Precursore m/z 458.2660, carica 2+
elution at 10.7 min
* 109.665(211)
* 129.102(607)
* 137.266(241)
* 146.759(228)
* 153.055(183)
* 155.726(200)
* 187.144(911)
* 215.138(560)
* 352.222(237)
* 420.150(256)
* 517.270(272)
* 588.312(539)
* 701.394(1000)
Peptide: TILASASPR
How sure: 0.90
Monoisotopic mass: 914.5185 Da | Precursor mass error: -1.2 ppm | Intensity explained: 60% | Bonds covered: 3 of 8 | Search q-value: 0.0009 | From protein: dTTP/UTP pyrophosphatase (CPZ25_011245, A0A4P9CAM0) | Precursor neutral mass: 914.517 Da
Peak labels:
187.144,a_2+
215.138,b_2+
517.270,y_5+
588.312,y_6+
701.394,y_7+

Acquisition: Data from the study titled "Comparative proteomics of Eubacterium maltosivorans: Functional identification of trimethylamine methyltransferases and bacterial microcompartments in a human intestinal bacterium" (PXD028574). The analysed material came from Eubacterium maltosivorans. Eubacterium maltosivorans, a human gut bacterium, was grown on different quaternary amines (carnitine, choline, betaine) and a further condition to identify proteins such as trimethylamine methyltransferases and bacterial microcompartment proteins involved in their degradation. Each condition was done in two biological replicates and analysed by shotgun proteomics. Sample details: material: cells; medium: basal medium with 2.5 g/L peptone and 2.5 g/L yeast extract; time: late exponential phase. The digesting enzyme was trypsin. Instrument and fragmentation method: Orbitrap Exploris 480, HCD.